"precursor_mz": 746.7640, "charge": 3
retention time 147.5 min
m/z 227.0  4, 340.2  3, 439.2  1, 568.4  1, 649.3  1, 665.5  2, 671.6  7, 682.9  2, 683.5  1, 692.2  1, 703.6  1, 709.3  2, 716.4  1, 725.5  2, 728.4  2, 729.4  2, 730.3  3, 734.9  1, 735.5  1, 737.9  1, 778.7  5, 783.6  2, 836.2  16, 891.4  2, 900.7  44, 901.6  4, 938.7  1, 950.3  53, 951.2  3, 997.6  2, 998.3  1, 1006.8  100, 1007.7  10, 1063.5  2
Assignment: LIIVEDSPLLMRLLQDELK
Confidence in the match: 90%
Modified residues: none | Molecular formula: C101H176N24O30S | Monoisotopic mass: 2237.2705 Da | Error: -0.1 ppm | Backbone bonds with an ion: 5 of 18 | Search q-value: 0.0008 | Protein's organism: Bacillus subtilis
Matched peaks: 778.7 (y13(2+)), 836.2 (y14(2+)), 900.7 (y15(2+)), 950.3 (y16(2+)), 1006.8 (y17(2+)), 671.6 (y17(3+)), 227.0 (b2), 340.2 (b3)

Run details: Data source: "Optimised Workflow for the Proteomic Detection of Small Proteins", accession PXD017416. The biological source of the sample is Bacillus subtilis subsp. subtilis str. 168. Conditions of this sample: strain: 168 trp+; material: cells; extract: Lys-C digest; method: LTQ Orbitrap Elite, CID. Ions fragmented via CID. Fragments were measured at unit resolution, so match them within 0.5 m/z.